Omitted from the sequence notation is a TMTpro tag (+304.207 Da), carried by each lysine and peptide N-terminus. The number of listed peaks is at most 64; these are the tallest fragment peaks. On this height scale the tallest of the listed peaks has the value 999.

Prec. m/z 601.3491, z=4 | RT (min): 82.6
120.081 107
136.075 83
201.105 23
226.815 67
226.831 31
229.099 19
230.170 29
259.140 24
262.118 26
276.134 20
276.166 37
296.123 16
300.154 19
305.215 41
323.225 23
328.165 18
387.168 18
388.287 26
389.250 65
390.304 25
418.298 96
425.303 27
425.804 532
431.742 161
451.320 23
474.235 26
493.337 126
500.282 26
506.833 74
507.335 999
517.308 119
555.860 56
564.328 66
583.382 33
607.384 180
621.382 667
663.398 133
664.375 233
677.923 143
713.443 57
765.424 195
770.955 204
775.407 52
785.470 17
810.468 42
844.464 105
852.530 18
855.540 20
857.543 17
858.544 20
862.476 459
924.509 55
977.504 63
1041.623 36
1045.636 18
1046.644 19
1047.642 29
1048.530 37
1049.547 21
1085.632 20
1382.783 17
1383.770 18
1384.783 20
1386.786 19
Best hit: IKYPMLADPTFQLTR
Confidence: 99%
Modifications: only the fixed ones | Chemical formula: C99[13C]14H182N22[15N]4O28S | Monoisotopic mass: 2401.3689 Da | Mass error: -0.7 ppm | Bonds covered: 13 of 14 | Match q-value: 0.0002 | Protein match: Alkyl hydroperoxide reductase C (ahpC, Q6MK92) | Order taken from the database: T14-R15
Ion assignments:
ion	m/z
Imm-F	120.081
Imm-Y	136.075
internal PM-CO	201.105
internal PM	229.099
y2-NH3	259.140
internal FQ	276.134
y2	276.166
internal LAD	300.154
cleaved tag	305.215
y3	389.250
a1	390.304
b1	418.298
b2^2+	425.804
y7^2+	431.742
internal PTFQ	474.235
y4-NH3	500.282
b3^2+	507.335
y4	517.308
b4^2+	555.860
b5^2+	621.382
y5	664.375
b6^2+	677.923
b7^2+	713.443
y6	765.424
b8^2+	770.955
y7-H2O	844.464
y7	862.476
y8	977.504

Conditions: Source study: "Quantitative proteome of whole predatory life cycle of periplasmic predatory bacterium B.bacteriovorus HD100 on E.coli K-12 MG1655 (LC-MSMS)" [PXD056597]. The sample was sourced from Bdellovibrio bacteriovorus HD100. Sample details: strain: HD100 and K-12 MG1655; material: cell pellet; genotype: wild type; medium: Ca/HEPES buffer. Protease: trypsin. The measurements were made on Orbitrap Fusion Lumos.